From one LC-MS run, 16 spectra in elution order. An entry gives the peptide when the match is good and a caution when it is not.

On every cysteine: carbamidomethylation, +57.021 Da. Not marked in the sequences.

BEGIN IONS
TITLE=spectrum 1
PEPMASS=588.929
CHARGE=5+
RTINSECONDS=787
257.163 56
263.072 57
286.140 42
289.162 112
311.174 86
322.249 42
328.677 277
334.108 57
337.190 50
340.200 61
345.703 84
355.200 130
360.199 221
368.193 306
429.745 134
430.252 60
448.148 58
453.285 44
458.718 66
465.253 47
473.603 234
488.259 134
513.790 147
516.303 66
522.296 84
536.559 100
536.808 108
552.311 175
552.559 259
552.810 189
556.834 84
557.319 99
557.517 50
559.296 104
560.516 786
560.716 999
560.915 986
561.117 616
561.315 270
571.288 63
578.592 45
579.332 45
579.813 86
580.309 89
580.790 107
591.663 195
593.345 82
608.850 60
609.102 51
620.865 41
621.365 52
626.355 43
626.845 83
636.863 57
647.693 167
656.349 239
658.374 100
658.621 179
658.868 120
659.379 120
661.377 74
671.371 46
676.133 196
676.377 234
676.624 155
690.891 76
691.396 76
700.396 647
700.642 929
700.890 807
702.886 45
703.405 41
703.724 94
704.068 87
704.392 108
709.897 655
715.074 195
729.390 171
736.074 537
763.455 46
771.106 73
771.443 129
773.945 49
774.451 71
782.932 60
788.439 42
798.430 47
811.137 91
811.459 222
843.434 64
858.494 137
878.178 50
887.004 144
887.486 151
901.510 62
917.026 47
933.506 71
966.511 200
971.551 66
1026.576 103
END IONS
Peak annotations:
ion	m/z
y(5)	516.303
y(14)(2+)	661.377
b(4)	368.193
b(5)	465.253
b(6)	593.345
b(7)(2+)	345.703
b(9)	858.494
b(9)(2+)	429.745
b(11)	1026.576
b(11)(2+)	513.790
b(13)(2+)	626.845
b(14)(2+)	690.891
b(7)-NH3(2+)	337.190
b(19)-NH3(2+)	901.510
a(4)	340.200
b(14)(2+) iso1	691.396
Candidate sequences:
#1 PAAQPKPPAPAPEKPAAAKPAAAPAQAGGRR	65%

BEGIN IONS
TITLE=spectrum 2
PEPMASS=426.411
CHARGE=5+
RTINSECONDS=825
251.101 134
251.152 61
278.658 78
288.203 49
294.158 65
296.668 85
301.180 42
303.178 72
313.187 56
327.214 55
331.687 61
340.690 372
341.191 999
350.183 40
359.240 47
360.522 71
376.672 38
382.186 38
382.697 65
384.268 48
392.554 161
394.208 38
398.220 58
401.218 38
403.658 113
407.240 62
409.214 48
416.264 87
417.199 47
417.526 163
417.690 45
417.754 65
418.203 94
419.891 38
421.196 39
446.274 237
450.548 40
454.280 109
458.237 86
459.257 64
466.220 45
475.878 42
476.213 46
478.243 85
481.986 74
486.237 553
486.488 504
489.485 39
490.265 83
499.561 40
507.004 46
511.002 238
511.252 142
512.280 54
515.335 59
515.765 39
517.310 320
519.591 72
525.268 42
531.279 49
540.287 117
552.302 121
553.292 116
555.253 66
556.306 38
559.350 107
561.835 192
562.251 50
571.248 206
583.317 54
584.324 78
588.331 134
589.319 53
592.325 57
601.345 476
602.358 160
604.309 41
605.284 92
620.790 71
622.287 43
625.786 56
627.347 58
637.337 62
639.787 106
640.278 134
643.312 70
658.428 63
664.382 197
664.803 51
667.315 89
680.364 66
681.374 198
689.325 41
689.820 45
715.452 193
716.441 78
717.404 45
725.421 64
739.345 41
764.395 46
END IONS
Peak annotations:
ion	m/z
y(2)	288.203
y(3)	359.240
y(4)	446.274
y(5)	517.310
y(6)	664.382
y(7)(2+)	401.218
y(13)(2+)	643.312
y(15)(3+)	519.591
b(12)(2+)	620.790
b(5)-NH3	555.253
Candidate sequences:
#1 SVNRDDRPDGGASHFASAIR	90%
Modifications: none | Calculated mass: 2127.0206 Da | Protein's organism: Myxococcus xanthus

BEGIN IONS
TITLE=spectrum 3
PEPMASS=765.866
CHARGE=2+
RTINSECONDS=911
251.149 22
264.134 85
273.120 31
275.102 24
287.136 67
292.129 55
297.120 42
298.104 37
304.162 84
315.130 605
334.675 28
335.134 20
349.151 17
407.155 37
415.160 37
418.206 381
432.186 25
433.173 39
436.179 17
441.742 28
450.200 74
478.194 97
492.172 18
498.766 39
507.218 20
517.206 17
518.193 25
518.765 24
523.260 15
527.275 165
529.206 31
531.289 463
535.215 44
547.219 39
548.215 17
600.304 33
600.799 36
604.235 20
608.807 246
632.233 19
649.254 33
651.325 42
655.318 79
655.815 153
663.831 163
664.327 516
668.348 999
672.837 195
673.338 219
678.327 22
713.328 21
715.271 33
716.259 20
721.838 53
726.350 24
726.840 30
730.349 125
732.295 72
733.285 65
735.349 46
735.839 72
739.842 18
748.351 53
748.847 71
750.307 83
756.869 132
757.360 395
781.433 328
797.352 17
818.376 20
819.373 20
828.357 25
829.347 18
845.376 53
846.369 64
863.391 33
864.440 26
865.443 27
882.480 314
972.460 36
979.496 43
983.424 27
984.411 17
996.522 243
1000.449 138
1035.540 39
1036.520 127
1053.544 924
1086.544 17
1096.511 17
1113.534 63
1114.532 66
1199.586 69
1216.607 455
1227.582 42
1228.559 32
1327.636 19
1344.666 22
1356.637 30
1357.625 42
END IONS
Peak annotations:
ion	m/z
y(2)	304.162
y(3)	418.206
y(4)	531.289
y(5)	668.348
y(6)	781.433
y(7)	882.480
y(7)(2+)	441.742
y(8)	996.522
y(8)(2+)	498.766
y(9)	1053.544
y(9)(2+)	527.275
y(10)	1216.607
y(10)(2+)	608.807
y(11)	1344.666
y(11)(2+)	672.837
y(12)(2+)	730.349
b(3)	315.130
b(4)	478.194
b(5)	535.215
b(6)	649.254
b(7)	750.307
b(8)	863.391
b(9)	1000.449
b(10)	1113.534
b(11)	1227.582
y(5)-NH3	651.325
y(8)-NH3	979.496
y(9)-H2O	1035.540
y(9)-NH3	1036.520
y(9)-NH3(2+)	518.765
y(10)-NH3	1199.586
y(11)-NH3	1327.636
y(11)-H2O(2+)	663.831
y(11)-NH3(2+)	664.327
y(12)-NH3(2+)	721.838
b(3)-H2O	297.120
b(3)-NH3	298.104
b(5)-H2O	517.206
b(5)-NH3	518.193
b(6)-NH3	632.233
b(7)-H2O	732.295
b(7)-NH3	733.285
b(8)-H2O	845.376
b(8)-NH3	846.369
b(9)-NH3	983.424
b(10)-NH3	1096.511
a(3)	287.136
a(4)	450.200
a(5)	507.218
a(9)	972.460
precursor-H2O(2+)	756.869
precursor-NH3(2+)	757.360
int. IH	251.149
int. QY-CO	264.134
int. GNT	273.120
int. QY	292.129
int. YGN	335.134
int. QYG	349.151
int. DQY	407.155
y(11)(2+) iso1	673.338
b(10) iso1	1114.532
Candidate sequences:
#1 ADQYGNTIHLNER	99%
Modifications: none | Calculated mass: 1529.7223 Da | Protein's organism: Myxococcus xanthus

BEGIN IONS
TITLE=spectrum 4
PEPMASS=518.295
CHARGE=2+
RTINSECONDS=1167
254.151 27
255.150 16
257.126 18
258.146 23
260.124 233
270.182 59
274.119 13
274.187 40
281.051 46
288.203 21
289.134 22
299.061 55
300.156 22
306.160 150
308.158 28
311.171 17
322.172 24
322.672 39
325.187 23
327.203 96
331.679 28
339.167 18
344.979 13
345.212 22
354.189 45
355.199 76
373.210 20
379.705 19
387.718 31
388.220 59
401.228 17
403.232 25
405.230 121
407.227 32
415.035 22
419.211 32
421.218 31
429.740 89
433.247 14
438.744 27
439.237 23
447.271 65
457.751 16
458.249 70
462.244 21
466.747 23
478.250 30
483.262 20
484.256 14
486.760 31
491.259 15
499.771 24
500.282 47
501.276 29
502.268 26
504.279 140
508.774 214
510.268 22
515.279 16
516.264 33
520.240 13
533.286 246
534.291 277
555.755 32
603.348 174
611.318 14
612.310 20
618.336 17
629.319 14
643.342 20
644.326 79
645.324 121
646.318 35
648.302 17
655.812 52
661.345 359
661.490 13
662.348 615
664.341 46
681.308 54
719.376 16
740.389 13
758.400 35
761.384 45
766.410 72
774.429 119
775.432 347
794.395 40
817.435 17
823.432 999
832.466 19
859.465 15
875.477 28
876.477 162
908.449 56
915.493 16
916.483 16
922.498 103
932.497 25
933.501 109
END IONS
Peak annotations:
ion	m/z
y(3)	403.232
y(4)	504.279
y(5)	603.348
y(6)	766.410
y(7)	823.432
y(8)	922.498
b(3)	270.182
b(4)	433.247
Candidate sequences:
#1 LVGYVTVER	99%
Modifications: none | Calculated mass: 1034.5760 Da | Protein's organism: Myxococcus xanthus

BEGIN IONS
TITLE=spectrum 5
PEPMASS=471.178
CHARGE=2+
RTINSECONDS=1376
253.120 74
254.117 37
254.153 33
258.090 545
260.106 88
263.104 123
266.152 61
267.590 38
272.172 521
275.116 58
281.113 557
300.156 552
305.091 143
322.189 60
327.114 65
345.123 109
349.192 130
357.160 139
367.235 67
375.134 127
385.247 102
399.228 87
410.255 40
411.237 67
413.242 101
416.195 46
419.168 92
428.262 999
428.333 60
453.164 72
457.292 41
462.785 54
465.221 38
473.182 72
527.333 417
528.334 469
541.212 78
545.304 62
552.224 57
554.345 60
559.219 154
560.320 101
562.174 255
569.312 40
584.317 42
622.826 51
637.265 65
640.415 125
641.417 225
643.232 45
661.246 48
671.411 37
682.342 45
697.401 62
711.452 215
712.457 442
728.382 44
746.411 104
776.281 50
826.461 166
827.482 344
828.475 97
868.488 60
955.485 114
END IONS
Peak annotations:
ion	m/z
y(2)	281.113
y(5)	637.265
b(3)	305.091
b(5)	562.174
b(6)	661.246
b(7)	776.281
y(2)-H2O	263.104
b(6)-H2O	643.232
Candidate sequences:
#1 GCSPCVDF	45%

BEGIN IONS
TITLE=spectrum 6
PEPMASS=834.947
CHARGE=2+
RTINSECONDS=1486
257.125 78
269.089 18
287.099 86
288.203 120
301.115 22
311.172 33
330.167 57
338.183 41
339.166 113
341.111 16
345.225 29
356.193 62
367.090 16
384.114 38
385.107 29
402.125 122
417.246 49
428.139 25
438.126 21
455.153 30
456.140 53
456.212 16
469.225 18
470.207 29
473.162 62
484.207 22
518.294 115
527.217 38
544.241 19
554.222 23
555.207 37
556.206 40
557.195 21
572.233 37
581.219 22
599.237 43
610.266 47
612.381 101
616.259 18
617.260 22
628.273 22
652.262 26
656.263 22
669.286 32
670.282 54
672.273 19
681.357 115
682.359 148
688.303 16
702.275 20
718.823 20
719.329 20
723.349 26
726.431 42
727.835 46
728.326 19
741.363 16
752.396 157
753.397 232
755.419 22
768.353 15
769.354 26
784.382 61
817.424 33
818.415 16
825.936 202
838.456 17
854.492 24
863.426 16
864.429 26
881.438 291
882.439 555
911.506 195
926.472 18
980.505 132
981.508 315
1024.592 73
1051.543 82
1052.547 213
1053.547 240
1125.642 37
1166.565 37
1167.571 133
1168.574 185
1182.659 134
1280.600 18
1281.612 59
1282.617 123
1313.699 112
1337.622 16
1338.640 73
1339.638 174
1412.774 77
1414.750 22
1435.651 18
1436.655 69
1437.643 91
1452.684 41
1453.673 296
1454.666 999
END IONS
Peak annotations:
ion	m/z
y(3)	345.225
y(6)	612.381
y(7)	726.431
y(8)	854.492
y(9)	911.506
y(10)	1024.592
y(11)	1125.642
y(12)	1182.659
y(13)	1313.699
y(14)	1412.774
b(2)	257.125
b(3)	356.193
b(3)-H2O	338.183
b(3)-NH3	339.166
b(4)-H2O	469.225
b(4)-NH3	470.207
b(6)-NH3	628.273
b(7)-NH3	741.363
precursor-H2O(2+)	825.936
Candidate sequences:
#1 QQVMGTIGQNPGLLGR	99%
Modifications: none | Calculated mass: 1667.8777 Da | Protein's organism: Myxococcus xanthus

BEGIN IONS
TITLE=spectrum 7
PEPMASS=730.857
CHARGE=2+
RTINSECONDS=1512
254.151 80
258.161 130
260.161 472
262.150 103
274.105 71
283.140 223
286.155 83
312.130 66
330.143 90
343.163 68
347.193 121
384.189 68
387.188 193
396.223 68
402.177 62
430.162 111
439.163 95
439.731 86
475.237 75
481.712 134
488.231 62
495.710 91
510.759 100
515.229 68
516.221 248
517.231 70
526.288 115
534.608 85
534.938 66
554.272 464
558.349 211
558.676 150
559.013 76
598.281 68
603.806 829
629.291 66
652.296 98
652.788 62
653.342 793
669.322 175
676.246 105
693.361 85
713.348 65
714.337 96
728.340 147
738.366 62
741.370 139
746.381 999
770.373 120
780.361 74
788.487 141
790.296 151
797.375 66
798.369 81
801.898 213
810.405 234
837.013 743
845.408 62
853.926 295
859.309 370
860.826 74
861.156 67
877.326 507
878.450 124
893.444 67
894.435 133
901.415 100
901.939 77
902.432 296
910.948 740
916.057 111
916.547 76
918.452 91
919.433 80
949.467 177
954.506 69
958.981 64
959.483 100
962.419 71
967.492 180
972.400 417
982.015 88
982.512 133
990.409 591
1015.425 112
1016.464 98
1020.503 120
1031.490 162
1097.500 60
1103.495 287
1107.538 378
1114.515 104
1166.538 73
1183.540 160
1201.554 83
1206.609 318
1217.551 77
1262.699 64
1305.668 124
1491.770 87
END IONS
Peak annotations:
ion	m/z
y(2)	260.161
y(3)	347.193
b(4)	387.188
b(6)	598.281
b(7)	669.322
b(8)	770.373
b(9)	901.415
b(11)	1114.515
b(12)	1201.554
y(8)-H2O	845.408
b(3)-H2O	254.151
b(7)-NH3	652.296
b(11)-NH3	1097.500
b(12)-H2O	1183.540
Candidate sequences:
#1 LSADPNATMNVSLQ	90%
Modifications: none | Calculated mass: 1459.6977 Da | Protein's organism: Myxococcus xanthus

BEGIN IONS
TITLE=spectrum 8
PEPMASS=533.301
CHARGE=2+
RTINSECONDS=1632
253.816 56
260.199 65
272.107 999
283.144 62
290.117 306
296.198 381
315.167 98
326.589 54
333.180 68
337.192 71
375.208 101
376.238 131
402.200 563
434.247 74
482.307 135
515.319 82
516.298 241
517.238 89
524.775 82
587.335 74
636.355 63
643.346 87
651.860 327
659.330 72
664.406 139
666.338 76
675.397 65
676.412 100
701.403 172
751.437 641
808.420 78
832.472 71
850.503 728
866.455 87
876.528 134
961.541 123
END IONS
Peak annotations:
ion	m/z
y(2)	260.199
y(6)	664.406
y(7)	751.437
y(8)	850.503
b(3)	315.167
b(4)	402.200
y(9)-NH3	961.541
Candidate sequences:
#1 SQVSFGSLLK	70%

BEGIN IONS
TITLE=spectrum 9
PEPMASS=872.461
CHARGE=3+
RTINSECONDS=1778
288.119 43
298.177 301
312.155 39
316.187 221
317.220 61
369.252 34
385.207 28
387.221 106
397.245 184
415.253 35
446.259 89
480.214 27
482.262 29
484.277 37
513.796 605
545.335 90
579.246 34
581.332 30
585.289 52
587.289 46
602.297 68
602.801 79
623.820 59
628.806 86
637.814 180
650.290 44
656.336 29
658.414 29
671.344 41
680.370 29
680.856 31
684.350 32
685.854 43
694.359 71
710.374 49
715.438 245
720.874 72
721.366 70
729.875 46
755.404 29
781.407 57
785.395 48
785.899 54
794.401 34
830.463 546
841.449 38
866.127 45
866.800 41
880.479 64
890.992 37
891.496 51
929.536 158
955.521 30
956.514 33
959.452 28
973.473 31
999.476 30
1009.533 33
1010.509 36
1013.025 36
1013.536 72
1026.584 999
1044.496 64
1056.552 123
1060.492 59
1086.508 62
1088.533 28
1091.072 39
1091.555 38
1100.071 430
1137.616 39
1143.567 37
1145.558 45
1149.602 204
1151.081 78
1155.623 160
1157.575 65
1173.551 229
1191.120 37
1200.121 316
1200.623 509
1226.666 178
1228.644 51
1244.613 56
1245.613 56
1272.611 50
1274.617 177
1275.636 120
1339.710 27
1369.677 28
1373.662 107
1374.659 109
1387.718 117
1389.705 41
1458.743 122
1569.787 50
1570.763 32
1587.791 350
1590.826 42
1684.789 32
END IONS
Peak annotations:
ion	m/z
y(3)	317.220
y(4)	446.259
y(5)	545.335
y(6)	658.414
y(7)	715.438
y(8)	830.463
y(9)	929.536
y(10)	1026.584
y(10)(2+)	513.796
y(11)	1155.623
y(12)	1226.666
y(16)(2+)	841.449
y(17)(2+)	890.992
y(18)(2+)	955.521
y(19)(2+)	1013.025
y(20)(2+)	1056.552
y(21)(2+)	1100.071
y(22)(2+)	1149.602
y(23)(2+)	1200.121
b(3)	316.187
b(4)	415.253
b(11)(2+)	602.297
b(12)	1274.617
b(12)(2+)	637.814
b(13)	1387.718
b(13)(2+)	694.359
b(14)	1458.743
b(14)(2+)	729.875
b(15)	1587.791
b(15)(2+)	794.401
y(11)-H2O	1137.616
y(21)-H2O(2+)	1091.072
y(21)-NH3(2+)	1091.555
y(23)-H2O(2+)	1191.120
b(3)-H2O	298.177
b(4)-H2O	397.245
b(5)-H2O	484.277
b(12)-H2O(2+)	628.806
b(13)-H2O	1369.677
b(13)-NH3(2+)	685.854
b(14)-H2O(2+)	720.874
b(14)-NH3(2+)	721.366
b(15)-H2O	1569.787
b(15)-NH3	1570.763
b(15)-H2O(2+)	785.395
b(15)-NH3(2+)	785.899
precursor-NH3(3+)	866.127
int. PVN[Deamidated]	312.155
int. ALAE	385.207
int. PVN[Deamidated]GI	482.262
int. PVN[Deamidated]GIV	581.332
b(11)(2+) iso1	602.801
y(17)(2+) iso1	891.496
y(23)(2+) iso1	1200.623
Candidate sequences:
#1 TLTVSSDEVRDALAEPVN[Deamidated]GIVEAVK selected as M+2	90%
Modifications: deamidation on N18 | Calculated mass: 2612.3545 Da | Protein's organism: Myxococcus xanthus

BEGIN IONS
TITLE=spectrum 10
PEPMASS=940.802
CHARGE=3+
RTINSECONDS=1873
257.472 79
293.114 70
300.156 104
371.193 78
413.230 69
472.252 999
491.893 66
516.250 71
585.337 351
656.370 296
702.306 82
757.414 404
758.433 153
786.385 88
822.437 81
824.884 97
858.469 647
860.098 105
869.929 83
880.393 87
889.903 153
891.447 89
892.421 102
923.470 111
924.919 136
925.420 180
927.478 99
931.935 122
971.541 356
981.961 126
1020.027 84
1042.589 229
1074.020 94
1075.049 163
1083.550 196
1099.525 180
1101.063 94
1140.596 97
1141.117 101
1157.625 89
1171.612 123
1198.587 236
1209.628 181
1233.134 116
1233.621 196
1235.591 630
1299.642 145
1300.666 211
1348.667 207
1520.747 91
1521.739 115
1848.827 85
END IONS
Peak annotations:
ion	m/z
y(4)	472.252
y(5)	585.337
y(6)	656.370
y(7)	757.414
y(8)	858.469
y(9)	971.541
y(10)	1042.589
y(11)	1171.612
y(12)	1300.666
y(14)	1520.747
b(11)	1099.525
b(12)	1198.587
b(13)	1299.642
b(16)(2+)	824.884
b(18)	1848.827
b(18)(2+)	924.919
b(17)-H2O(2+)	880.393
b(21)-NH3(2+)	1074.020
int. YE	293.114
int. GLE	300.156
b(18)(2+) iso1	925.420
y(14) iso1	1521.739
Candidate sequences:
#1 TAMPGRADGLEVTGYEEALTTAIPEAR selected as M+1	90%
Modifications: none | Calculated mass: 2818.3807 Da | Protein's organism: Myxococcus xanthus

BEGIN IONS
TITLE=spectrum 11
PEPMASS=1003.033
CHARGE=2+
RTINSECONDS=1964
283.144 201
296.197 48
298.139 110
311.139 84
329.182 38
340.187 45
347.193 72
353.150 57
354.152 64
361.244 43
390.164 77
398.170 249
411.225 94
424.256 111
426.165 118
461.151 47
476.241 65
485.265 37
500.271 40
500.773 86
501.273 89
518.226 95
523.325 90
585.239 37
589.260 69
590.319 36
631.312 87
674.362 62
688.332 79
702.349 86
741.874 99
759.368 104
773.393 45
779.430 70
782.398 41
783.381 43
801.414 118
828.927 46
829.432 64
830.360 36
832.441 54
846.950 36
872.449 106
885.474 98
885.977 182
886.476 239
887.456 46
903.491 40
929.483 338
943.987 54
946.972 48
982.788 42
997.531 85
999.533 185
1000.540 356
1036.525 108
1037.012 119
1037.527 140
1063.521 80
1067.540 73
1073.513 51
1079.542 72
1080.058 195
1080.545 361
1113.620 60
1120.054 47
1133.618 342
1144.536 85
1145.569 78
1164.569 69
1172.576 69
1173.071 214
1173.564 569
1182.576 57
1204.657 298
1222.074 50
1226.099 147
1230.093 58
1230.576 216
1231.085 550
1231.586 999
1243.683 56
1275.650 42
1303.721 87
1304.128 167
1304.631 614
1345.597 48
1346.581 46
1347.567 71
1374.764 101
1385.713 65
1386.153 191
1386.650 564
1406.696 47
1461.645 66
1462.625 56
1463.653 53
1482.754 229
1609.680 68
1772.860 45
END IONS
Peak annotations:
ion	m/z
y(3)	361.244
y(7)	779.430
y(11)	1133.618
y(12)	1204.657
y(13)	1303.721
y(14)	1374.764
b(3)	340.187
b(5)	631.312
b(6)	702.349
b(7)	801.414
b(8)	872.449
Candidate sequences:
#1 IPEYQAVAPTGVGVFDTLK	65%

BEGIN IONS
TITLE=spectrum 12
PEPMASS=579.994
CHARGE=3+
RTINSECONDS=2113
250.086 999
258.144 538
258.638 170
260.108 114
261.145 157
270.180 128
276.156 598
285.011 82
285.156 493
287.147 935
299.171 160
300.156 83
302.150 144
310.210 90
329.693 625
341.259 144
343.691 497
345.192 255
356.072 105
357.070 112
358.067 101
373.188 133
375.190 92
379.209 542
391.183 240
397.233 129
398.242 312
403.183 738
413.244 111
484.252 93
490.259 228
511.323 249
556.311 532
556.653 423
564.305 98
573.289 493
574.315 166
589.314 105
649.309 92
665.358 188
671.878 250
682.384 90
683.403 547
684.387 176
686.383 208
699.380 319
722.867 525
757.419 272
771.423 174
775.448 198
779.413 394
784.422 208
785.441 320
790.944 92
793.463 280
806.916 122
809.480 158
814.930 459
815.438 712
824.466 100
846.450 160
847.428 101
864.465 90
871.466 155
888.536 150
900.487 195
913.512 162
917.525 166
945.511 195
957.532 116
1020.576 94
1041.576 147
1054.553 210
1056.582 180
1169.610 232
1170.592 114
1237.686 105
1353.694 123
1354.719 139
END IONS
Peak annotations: no assignments
Candidate sequences: none found

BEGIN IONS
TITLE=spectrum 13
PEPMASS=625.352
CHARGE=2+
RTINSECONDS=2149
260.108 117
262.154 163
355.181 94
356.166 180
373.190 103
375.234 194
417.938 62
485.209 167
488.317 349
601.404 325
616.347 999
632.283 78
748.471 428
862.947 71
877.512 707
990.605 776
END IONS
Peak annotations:
ion	m/z
y(2)	262.154
y(3)	375.234
y(4)	488.317
y(5)	601.404
y(6)	748.471
y(7)	877.512
y(8)	990.605
b(2)	260.108
b(3)	373.190
b(3)-H2O	355.181
b(3)-NH3	356.166
b(4)-NH3	485.209
b(5)-NH3	632.283
precursor-H2O(2+)	616.347
Candidate sequences:
#1 QMIEFLLISR	99%
Modifications: none | Calculated mass: 1248.6900 Da | Protein's organism: Myxococcus xanthus

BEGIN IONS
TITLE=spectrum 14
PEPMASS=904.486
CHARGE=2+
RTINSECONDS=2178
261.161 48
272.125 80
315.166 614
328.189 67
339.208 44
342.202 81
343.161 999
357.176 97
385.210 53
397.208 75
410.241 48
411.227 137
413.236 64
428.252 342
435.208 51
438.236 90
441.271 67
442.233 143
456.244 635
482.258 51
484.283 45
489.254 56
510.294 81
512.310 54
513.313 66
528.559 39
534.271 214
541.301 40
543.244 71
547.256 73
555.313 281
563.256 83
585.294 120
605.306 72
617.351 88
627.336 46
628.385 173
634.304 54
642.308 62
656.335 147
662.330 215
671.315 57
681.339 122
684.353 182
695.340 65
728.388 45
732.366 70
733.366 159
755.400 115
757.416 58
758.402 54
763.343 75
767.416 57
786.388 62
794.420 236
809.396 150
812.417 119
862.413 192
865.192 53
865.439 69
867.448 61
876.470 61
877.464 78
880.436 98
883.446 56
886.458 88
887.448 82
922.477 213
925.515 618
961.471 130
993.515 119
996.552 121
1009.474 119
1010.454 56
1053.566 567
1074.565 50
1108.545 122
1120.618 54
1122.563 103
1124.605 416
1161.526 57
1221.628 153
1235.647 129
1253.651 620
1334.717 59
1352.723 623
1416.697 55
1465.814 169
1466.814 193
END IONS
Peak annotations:
ion	m/z
y(5)	628.385
y(6)	757.416
y(8)	925.515
y(9)	996.552
y(10)	1053.566
y(11)	1124.605
y(12)	1253.651
y(12)(2+)	627.336
y(13)	1352.723
y(14)	1465.814
b(4)	343.161
b(5)	456.244
b(6)	555.313
b(7)	684.353
b(8)	755.400
b(9)	812.417
b(10)	883.446
b(15)	1416.697
y(12)-H2O	1235.647
y(13)-H2O	1334.717
b(5)-H2O	438.236
b(9)-H2O	794.420
b(10)-H2O	865.439
a(4)	315.166
a(5)	428.252
int. FL	261.161
int. GDV	272.125
int. IVE	342.202
int. VEAG	357.176
int. GDVI	385.210
int. IVEA	413.236
int. VIVE	441.271
int. PAEHVF	681.339
y(14) iso1	1466.814
Candidate sequences:
#1 AGDVIVEAGAPAEHVFLL	99%
Modifications: none | Calculated mass: 1806.9516 Da | Protein's organism: Myxococcus xanthus

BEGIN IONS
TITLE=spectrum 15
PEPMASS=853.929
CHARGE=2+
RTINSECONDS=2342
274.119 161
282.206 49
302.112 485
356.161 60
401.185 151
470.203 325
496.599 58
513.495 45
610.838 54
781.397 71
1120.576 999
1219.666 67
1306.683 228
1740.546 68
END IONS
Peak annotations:
ion	m/z
y(6)	781.397
y(9)	1120.576
y(10)	1219.666
y(11)	1306.683
b(2)	302.112
b(3)	401.185
b(4)-H2O	470.203
a(2)	274.119
Candidate sequences:
#1 DWVSVPLEGWSLYR	90%
Modifications: none | Calculated mass: 1705.8464 Da | Protein's organism: Myxococcus xanthus

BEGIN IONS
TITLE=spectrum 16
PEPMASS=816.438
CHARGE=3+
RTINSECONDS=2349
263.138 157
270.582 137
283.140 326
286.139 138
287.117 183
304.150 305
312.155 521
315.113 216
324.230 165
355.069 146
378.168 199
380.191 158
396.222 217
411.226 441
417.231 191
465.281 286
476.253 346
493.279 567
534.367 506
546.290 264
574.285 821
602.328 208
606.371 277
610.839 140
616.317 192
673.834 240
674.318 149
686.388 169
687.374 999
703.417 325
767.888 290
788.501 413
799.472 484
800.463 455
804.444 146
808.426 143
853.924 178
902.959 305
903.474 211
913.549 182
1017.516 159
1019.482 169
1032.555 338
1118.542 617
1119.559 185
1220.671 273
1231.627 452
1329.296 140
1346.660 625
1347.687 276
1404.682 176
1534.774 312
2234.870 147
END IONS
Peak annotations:
ion	m/z
y(3)	304.150
y(4)	417.231
y(11)	1220.671
y(11)(2+)	610.839
y(14)	1534.774
y(14)(2+)	767.888
b(3)	324.230
b(7)	800.463
b(8)	913.549
y(3)-H2O	286.139
y(11)-NH3(2+)	602.328
Candidate sequences:
#1 IIPVDVYIPGCPPRPEQVLDGL	90%
Modifications: only the fixed ones | Calculated mass: 2446.2930 Da | Protein's organism: Myxococcus xanthus

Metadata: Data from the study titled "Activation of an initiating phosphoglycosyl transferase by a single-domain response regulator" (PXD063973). Species of origin: Myxococcus xanthus DK 1622. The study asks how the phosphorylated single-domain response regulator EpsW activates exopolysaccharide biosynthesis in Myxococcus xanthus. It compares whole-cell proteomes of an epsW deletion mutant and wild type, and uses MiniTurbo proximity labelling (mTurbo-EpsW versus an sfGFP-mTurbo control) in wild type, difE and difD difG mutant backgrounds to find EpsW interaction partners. The proteins had been digested by trypsin. The spectra come from Orbitrap Exploris 480, and fragmentation was by HCD.